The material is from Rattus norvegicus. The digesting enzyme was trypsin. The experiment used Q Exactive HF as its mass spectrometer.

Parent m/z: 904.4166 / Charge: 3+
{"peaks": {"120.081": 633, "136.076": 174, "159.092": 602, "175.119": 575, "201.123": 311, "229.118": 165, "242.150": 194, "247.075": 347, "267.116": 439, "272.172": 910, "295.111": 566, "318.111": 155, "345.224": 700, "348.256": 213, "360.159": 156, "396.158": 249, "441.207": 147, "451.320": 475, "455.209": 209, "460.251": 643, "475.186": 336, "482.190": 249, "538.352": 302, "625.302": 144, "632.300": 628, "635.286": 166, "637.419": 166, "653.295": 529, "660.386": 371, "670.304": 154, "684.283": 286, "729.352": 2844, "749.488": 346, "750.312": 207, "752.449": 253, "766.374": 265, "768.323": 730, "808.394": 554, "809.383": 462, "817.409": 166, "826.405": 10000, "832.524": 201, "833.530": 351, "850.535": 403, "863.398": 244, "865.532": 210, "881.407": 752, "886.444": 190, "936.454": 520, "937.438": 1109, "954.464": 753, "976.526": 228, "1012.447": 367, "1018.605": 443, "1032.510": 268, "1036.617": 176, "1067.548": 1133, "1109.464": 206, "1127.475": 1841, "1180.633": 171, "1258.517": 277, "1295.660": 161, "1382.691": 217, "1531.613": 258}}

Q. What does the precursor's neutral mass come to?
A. 2710.228 Da, where the mass equals 3 times (m/z − 1.00728).

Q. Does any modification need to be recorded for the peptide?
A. Yes, specifically oxidation on M1.

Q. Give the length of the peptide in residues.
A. Residue count: 25.

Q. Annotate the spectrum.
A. 175.119 [y1 +R] | 345.224 [y3 +VA] | 460.251 [y4 +D] | 632.300 [y6 +GD] | 729.352 [y7 +P] | 826.405 [y8 +P] | 954.464 [y9 +Q] | 1067.548 [y10 +L] | 1180.633 [y11 +I] | 1295.660 [y12 +D] | 1382.691 [y13 +S] | 295.111 [b2 +M(ox)F] | 396.158 [b3 +T] | 653.295 [b6 +SGI] | 768.323 [b7 +D] | 881.407 [b8 +L] | 1012.447 [b9 +M] | 1127.475 [b10 +D] | 1258.517 [b11 +M] | 1531.613 [b14 +ASD] | 808.394 [y8-H2O] | 809.383 [y8-NH3] | 936.454 [y9-H2O] | 937.438 [y9-NH3] | 635.286 [b6-H2O] | 750.312 [b7-H2O] | 817.409 [b8-CH4SO] | 863.398 [b8-H2O] | 1109.464 [b10-H2O] | 267.116 [a2] | 625.302 [a6] | 201.123 [ID-CO internal] | 229.118 [ID internal] | 242.150 [LQ internal] | 247.075 [MD internal] | 318.111 [DMA internal] | 360.159 [DLM internal] | 475.186 [DLMD internal] | 482.190 [PPGDD internal] | 120.081 [immonium F]

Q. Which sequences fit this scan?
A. M(ox)FTSGIDLMDMASDILQPPGDDVAR
Confidence in the match: 99%
Could also be: none

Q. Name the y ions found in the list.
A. y1, y3, y4, y6, y7, y8, y9, y10, y11, y12 and y13.

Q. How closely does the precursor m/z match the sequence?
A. Compared with the calculated m/z (904.4169), the error amounts to -0.3 ppm.

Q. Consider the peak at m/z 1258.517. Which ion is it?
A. Peak at m/z 1258.517, assigned b11: the first 11 residues (MFTSGIDLMDM), charge 1+.

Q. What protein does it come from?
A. Delta(3,5)-Delta(2,4)-dienoyl-CoA isomerase, mitochondrial (Ech1, Q62651), residues 112 to 136.